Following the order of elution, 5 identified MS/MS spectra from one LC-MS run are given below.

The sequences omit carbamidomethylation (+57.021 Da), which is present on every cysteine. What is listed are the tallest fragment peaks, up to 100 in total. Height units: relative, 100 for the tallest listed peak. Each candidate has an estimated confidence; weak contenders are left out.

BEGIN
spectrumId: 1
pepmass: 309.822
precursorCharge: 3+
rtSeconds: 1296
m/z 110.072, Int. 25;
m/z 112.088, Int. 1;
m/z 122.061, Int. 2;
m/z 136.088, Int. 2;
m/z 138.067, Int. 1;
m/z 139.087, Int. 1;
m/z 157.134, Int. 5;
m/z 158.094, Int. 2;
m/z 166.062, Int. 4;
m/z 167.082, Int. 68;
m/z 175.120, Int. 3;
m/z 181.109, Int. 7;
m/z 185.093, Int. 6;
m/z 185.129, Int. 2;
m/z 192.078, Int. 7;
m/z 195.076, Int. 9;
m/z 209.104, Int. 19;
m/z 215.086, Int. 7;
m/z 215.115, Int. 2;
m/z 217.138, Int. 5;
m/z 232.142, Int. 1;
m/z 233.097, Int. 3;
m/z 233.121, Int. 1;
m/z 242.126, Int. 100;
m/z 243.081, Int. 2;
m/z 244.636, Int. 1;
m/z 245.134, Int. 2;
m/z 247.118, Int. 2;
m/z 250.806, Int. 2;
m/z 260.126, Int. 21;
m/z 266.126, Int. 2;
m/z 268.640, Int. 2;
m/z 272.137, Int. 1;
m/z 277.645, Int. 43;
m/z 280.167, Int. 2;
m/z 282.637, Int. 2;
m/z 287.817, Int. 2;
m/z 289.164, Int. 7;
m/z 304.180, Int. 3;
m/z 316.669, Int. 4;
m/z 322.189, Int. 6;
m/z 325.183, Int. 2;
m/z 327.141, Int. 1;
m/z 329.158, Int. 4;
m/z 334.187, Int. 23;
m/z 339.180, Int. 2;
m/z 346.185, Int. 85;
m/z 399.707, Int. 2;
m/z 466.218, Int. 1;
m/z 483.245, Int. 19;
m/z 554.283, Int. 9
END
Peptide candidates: {"EMLAHGGGR": "confident, 99%"}
Formula: C37H62N14O12S; Backbone bonds with an ion: 8 of 8
Explained peaks:
242.126 y5²⁺
346.185 y4
277.645 y6²⁺
110.072 H immonium
334.187 y7²⁺
483.245 y5
209.104 internal-AH
554.283 y6
289.164 y3
181.109 internal-AH-CO
322.189 internal-LAH
217.138 internal-ML-CO
157.134 internal-LA-CO
329.158 y4-NH3
233.097 a2
175.120 y1
399.707 y8²⁺
185.129 internal-LA
158.094 y1-NH3
282.637 b5-H2O²⁺
243.081 b2-H2O
245.134 internal-ML
215.115 y2-NH3
266.126 internal-AHG
112.088 R-NH3 immonium
466.218 y5-NH3
232.142 y2
272.137 y3-NH3

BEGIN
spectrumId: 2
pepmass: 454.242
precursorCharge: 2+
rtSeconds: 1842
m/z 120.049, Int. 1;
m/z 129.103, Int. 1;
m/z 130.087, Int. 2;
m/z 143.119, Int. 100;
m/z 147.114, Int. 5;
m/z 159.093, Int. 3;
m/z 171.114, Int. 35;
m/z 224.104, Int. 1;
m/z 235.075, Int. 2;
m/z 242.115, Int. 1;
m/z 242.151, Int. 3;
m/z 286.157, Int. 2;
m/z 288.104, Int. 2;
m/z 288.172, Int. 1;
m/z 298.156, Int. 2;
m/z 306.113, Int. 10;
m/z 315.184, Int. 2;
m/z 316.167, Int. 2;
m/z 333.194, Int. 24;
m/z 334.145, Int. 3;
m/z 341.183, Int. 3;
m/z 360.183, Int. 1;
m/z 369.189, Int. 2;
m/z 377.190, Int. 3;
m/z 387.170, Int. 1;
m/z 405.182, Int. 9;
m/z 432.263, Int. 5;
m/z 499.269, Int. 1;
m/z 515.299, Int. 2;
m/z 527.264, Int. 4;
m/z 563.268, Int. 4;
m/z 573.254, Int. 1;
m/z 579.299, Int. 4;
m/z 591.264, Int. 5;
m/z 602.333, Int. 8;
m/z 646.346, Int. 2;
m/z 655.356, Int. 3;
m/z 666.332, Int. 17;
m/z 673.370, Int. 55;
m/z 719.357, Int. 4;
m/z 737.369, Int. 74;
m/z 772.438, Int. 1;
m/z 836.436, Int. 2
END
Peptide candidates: {"AVASM(+15.99)VWK": "confident, 99%"}
Formula: C41H66N10O11S; Backbone bonds with an ion: 7 of 7
Explained peaks:
143.119 a2
737.369 y6
673.370 y6-CH4SO
171.114 b2
333.194 y2
666.332 y5
306.113 internal-ASM(+15.99)
405.182 internal-VASM(+15.99)
602.333 y5-CH4SO
432.263 y3
147.114 y1
719.357 y6-H2O
579.299 y4
159.093 W immonium
242.151 b3
334.145 internal-SM(+15.99)V
235.075 internal-SM(+15.99)
316.167 y2-NH3
515.299 y4-CH4SO
836.436 y7
315.184 y2-H2O
369.189 y6²⁺
130.087 y1-NH3
288.104 internal-ASM(+15.99)-H2O
286.157 internal-VW
129.103 y1-H2O
772.438 y7-CH4SO
360.183 y6-H2O²⁺

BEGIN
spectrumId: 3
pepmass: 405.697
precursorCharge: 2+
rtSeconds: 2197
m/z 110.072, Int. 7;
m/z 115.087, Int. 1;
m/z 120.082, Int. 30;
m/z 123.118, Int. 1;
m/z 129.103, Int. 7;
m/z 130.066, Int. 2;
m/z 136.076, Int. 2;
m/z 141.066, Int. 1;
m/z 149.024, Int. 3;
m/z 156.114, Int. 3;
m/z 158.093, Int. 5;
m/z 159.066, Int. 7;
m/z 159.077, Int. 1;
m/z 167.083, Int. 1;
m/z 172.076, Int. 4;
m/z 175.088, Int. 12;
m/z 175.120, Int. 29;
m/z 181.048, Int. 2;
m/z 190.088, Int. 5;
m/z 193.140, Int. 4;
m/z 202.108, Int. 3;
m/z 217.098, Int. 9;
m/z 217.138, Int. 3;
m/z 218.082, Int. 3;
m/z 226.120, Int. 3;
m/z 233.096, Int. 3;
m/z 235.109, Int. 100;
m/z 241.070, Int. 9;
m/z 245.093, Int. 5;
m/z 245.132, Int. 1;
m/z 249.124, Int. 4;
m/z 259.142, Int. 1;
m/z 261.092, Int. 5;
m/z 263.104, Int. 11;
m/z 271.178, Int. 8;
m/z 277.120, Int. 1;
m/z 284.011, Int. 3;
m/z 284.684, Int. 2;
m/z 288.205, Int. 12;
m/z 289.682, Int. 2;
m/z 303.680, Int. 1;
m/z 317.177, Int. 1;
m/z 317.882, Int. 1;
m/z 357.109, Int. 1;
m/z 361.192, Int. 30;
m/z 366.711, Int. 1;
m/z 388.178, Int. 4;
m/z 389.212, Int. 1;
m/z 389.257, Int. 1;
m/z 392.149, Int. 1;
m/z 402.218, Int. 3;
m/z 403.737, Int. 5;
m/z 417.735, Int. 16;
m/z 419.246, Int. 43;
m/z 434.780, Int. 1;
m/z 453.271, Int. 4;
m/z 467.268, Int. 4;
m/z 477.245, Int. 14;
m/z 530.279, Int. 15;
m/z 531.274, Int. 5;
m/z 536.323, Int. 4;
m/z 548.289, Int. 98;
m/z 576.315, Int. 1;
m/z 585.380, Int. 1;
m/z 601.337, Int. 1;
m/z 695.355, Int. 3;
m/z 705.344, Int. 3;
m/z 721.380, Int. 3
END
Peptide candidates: {"DFEMIR": "confident, 98%"}
Formula: C35H55N9O11S; Backbone bonds with an ion: 5 of 5
Explained peaks:
235.109 a2
548.289 y4
419.246 y3
120.082 F immonium
175.120 y1
530.279 y4-H2O
288.205 y2
263.104 b2
271.178 y2-NH3
245.093 b2-H2O
158.093 y1-NH3
261.092 internal-EM
249.124 internal-FE-CO
695.355 y5
402.218 y3-NH3
217.138 internal-MI-CO
233.096 internal-EM-CO
392.149 b3
245.132 internal-MI
277.120 internal-FE

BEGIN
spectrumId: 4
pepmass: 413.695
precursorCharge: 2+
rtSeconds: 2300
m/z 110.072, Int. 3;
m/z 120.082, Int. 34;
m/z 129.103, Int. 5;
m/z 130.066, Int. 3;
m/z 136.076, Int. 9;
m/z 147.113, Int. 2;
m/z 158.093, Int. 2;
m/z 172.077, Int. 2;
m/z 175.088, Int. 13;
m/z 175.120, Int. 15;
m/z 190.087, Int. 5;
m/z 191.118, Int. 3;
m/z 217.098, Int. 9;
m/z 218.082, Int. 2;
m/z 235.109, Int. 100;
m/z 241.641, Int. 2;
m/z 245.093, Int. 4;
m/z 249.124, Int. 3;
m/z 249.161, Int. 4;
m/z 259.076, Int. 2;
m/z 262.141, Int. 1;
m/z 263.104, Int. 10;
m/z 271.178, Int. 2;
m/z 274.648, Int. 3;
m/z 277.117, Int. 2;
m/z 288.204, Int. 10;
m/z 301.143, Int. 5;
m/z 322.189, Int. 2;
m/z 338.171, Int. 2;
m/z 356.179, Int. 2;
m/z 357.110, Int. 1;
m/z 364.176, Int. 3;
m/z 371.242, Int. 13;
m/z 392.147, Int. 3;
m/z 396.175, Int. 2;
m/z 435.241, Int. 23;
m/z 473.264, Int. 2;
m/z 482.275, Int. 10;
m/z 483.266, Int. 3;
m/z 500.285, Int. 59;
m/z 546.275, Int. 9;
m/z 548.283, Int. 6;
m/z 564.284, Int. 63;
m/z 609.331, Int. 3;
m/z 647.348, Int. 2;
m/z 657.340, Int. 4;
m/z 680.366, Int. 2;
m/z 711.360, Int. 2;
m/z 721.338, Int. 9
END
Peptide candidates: {"DFEM(+15.99)IR": "confident, 99%"}
Formula: C35H55N9O12S; Backbone bonds with an ion: 5 of 5
Explained peaks:
235.109 a2
564.284 y4
500.285 y4-CH4SO
120.082 F immonium
435.241 y3
175.120 y1
371.242 y3-CH4SO
263.104 b2
288.204 y2
546.275 y4-H2O
245.093 b2-H2O
392.147 b3
271.178 y2-NH3
711.360 y5
356.179 y5²⁺
158.093 y1-NH3

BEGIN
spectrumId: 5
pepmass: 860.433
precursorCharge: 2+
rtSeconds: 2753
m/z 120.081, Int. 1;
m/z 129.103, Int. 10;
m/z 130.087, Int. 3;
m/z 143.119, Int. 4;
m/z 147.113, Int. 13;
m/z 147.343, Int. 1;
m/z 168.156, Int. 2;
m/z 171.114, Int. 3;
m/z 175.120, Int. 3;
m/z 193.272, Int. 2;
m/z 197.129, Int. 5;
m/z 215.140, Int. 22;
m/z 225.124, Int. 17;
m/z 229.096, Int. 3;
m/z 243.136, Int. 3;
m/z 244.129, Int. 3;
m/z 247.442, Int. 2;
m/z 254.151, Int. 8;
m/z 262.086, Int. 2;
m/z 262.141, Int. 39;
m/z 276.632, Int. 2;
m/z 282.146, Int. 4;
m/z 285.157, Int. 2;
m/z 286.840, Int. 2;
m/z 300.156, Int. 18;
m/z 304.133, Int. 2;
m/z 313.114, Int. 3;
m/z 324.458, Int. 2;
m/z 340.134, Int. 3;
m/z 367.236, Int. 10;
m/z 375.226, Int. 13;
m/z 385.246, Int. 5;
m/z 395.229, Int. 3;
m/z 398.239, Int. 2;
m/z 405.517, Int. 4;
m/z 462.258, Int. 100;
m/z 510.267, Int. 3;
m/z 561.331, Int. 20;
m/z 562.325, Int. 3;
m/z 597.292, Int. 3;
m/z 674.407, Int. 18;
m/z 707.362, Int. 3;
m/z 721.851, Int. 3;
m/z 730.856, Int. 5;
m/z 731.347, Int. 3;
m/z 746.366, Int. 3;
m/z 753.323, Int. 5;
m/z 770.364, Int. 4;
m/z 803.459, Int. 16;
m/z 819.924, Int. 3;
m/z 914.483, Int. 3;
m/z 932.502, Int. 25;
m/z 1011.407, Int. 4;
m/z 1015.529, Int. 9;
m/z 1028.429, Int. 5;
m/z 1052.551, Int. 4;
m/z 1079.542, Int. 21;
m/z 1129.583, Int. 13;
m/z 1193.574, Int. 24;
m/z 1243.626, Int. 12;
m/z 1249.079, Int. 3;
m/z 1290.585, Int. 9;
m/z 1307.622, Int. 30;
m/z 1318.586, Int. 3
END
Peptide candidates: {"ELGLNNM(+15.99)EELVSIDK": "confident, 99%"}
Formula: C72H122N18O28S; Backbone bonds with an ion: 13 of 14
Explained peaks:
462.258 y4
262.141 y2
1307.622 y11
932.502 y8
1193.574 y10
215.140 a2
1079.542 y9
561.331 y5
300.156 b3
674.407 y6
225.124 b2-H2O
803.459 y7
1129.583 y10-CH4SO
375.226 y3
147.113 y1
1243.626 y11-CH4SO
129.103 y1-H2O
1290.585 y11-NH3
730.856 y13-NH3²⁺
1028.429 b9-H2O
143.119 internal-LG-CO
770.364 b7-H2O
282.146 b3-H2O
243.136 b2
130.087 y1-NH3
395.229 b4-H2O
597.292 y10²⁺
229.096 internal-NN
914.483 y8-H2O
171.114 internal-LG
510.267 b5-NH3
244.129 y2-H2O
285.157 internal-GLN
398.239 internal-LGLN
262.086 internal-NM(+15.99)

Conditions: organism=Homo sapiens. The sample was digested using trypsin. These are HCD spectra.